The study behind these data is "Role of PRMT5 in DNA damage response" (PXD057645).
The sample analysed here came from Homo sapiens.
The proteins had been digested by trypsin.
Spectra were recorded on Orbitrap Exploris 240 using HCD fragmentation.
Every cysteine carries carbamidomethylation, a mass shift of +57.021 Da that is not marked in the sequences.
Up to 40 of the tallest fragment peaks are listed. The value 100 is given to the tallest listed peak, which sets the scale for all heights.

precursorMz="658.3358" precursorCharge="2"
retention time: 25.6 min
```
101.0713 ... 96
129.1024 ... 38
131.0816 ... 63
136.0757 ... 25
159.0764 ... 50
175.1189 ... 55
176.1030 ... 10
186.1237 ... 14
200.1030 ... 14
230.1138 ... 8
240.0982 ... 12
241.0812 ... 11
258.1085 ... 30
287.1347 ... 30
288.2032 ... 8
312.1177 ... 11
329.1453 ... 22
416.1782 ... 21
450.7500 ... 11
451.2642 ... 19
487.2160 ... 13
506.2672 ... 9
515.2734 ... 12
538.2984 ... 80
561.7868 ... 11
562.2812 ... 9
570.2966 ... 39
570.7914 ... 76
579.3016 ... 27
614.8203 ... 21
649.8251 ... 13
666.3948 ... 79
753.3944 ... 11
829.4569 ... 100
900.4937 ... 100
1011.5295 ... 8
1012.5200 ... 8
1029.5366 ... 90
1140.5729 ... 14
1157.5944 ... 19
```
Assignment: SAQEAYKSYIR [0.99]
PTMs: none
Error: +0.2 ppm
Protein: ATP-dependent RNA helicase DDX18 (DDX18, Q9NVP1)
Position in protein: 578-588
Observed mass: 1314.657 Da
Order taken from the database: none
Peak annotations: imm(Q) = 101.0713; a2+ = 131.0816; imm(Y) = 136.0757; b2+ = 159.0764; y1+ = 175.1189; internal-AQ = 200.1030; internal-QE-CO = 230.1138; internal-QE-H2O = 240.0982; internal-QE = 258.1085; b3+ = 287.1347; y2+ = 288.2032; internal-AQE = 329.1453; b4+ = 416.1782; y7++ = 450.7500; y3+ = 451.2642; b5+ = 487.2160; y8-H2O++ = 506.2672; y8++ = 515.2734; y4+ = 538.2984; y9-H2O++ = 570.2966; y9-NH3++ = 570.7914; y9++ = 579.3016; y10++ = 614.8203; precursor-NH3++ = 649.8251; y5+ = 666.3948; y6+ = 829.4569; y7+ = 900.4937; y8-H2O+ = 1011.5295; y8+ = 1029.5366; y9-NH3+ = 1140.5729; y9+ = 1157.5944